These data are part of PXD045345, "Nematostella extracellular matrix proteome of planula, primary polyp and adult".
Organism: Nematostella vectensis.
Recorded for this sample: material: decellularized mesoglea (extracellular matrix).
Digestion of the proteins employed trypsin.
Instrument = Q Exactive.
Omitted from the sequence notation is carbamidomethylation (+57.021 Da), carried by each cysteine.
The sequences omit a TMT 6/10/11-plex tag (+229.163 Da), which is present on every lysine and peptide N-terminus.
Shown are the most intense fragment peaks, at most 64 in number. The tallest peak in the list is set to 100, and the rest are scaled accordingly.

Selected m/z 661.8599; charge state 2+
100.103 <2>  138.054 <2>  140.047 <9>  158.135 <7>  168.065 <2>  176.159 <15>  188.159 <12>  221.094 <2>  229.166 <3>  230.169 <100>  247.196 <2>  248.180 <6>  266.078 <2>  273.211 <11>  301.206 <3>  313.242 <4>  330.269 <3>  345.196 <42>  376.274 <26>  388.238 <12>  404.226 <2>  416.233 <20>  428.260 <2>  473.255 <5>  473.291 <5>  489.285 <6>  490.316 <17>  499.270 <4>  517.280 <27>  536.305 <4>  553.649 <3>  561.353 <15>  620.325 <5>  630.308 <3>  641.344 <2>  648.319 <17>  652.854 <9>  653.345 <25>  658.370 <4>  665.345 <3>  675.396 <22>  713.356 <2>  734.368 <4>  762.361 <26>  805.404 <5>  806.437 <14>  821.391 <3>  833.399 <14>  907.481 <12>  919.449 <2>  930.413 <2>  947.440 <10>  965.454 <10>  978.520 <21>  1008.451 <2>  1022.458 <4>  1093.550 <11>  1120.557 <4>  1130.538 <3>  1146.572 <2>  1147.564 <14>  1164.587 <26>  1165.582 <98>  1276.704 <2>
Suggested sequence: DATMNANK (prob. 99%)
PTMs: only the fixed ones; Molecular formula: C49[13C]8H97N13[15N]2O18S; Error: -1.0 ppm; Intensity explained: 62%; Bonds covered: 7 of 7; Protein: Uncharacterized protein (NEMVEDRAFT_v1g246658, A7SPV2); Order not fixed by the main ion series: none
Peak assignments:
100.103 <2>[?]  138.054 <2>[?]  140.047 <9>[?]  158.135 <7>[?]  168.065 <2>[?]  176.159 <15>[?]  188.159 <12>[?]  221.094 <2>[?]  229.166 <3>[?]  230.169 <100>[cleaved tag]  247.196 <2>[?]  248.180 <6>[?]  266.078 <2>[?]  273.211 <11>[?]  301.206 <3>[?]  313.242 <4>[?]  330.269 <3>[?]  345.196 <42>[b1]  376.274 <26>[y1]  388.238 <12>[a2]  404.226 <2>[?]  416.233 <20>[b2]  428.260 <2>[?]  473.255 <5>[?]  473.291 <5>[y2-NH3]  489.285 <6>[a3]  490.316 <17>[y2]  499.270 <4>[b3-H2O]  517.280 <27>[b3]  536.305 <4>[?]  553.649 <3>[?]  561.353 <15>[y3]  620.325 <5>[a4]  630.308 <3>[b4-H2O]  641.344 <2>[?]  648.319 <17>[b4]  652.854 <9>[parent-H2O 2+]  653.345 <25>[parent-NH3 2+]  658.370 <4>[y4-NH3]  665.345 <3>[?]  675.396 <22>[y4]  713.356 <2>[?]  734.368 <4>[a5]  762.361 <26>[b5]  805.404 <5>[a6]  806.437 <14>[y5]  821.391 <3>[?]  833.399 <14>[b6]  907.481 <12>[y6]  919.449 <2>[a7]  930.413 <2>[b7-NH3]  947.440 <10>[b7]  965.454 <10>[?]  978.520 <21>[y7]  1008.451 <2>[?]  1022.458 <4>[?]  1093.550 <11>[?]  1120.557 <4>[?]  1130.538 <3>[?]  1146.572 <2>[?]  1147.564 <14>[?]  1164.587 <26>[?]  1165.582 <98>[?]  1276.704 <2>[?]